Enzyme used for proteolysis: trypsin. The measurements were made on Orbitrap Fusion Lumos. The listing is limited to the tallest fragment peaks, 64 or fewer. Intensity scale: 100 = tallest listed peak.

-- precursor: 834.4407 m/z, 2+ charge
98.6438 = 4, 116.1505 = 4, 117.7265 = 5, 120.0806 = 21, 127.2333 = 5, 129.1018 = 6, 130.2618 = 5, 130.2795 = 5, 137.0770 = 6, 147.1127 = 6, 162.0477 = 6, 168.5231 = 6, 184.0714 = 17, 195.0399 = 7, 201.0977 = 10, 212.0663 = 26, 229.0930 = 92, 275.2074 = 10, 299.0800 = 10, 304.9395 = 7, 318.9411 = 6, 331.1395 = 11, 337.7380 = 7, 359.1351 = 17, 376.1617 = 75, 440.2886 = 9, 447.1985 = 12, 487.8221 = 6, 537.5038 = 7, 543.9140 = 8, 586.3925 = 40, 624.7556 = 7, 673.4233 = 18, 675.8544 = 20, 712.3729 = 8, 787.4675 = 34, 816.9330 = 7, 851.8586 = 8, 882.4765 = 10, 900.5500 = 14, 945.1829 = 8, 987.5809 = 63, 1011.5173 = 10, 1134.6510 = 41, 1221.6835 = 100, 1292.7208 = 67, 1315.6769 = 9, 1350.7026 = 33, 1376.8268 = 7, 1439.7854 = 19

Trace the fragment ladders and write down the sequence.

At charge 2+, a precursor m/z of 834.4407 gives a neutral mass of 1666.867 Da.

y series | from C-terminus | start H2O + H+ (19.018):
y1 147.1127: +128.0949 = K
y2 275.2074: +128.0947 = K
y(n) 586.3925: +311.1851 = an open gap
y(n) 673.4233: +87.0308 = S
y(n) 787.4675: +114.0442 = N
y(n) 900.5500: +113.0825 = L/I
y(n) 987.5809: +87.0309 = S
y(n) 1134.6510: +147.0701 = F
y(n) 1221.6835: +87.0325 = S
y(n) 1292.7208: +71.0373 = A
y(n) 1439.7854: +147.0646 = F
The last y ion falls 228.09 short of MH+, which corresponds to a gap (could be M + P, or N + N, in either order)

b series, reading in from the N-terminus, initial value a proton (1.007):
b2 229.0930: +228.0857 = a gap (could be M + P, or N + N, in either order)
b3 376.1617: +147.0687 = F
b4 447.1985: +71.0368 = A

Together the steps give <gap 228.0857>FASFSLNS<gap 311.1851>KK, with each open stretch written as its mass. I and L are not distinguished.

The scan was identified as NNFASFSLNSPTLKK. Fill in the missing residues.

228.0857: NN, 228.086 by calculation
311.1851: PTL, 311.185 by calculation
The peptide's calculated mass is 1666.868 Da.

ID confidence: 99%
Peak identities: 147.11 (y(1)), 275.21 (y(2)), 586.39 (y(5)), 673.42 (y(6)), 787.47 (y(7)), 900.55 (y(8)), 987.58 (y(9)), 1134.65 (y(10)), 1221.68 (y(11)), 1292.72 (y(12)), 1439.79 (y(13)), 229.09 (b(2)), 376.16 (b(3)), 447.20 (b(4)), 129.10 (y(1)-H2O), 212.07 (b(2)-NH3), 359.14 (b(3)-NH3), 201.10 (a(2)), 440.29 (internal-PTLK), 120.08 (Imm-F)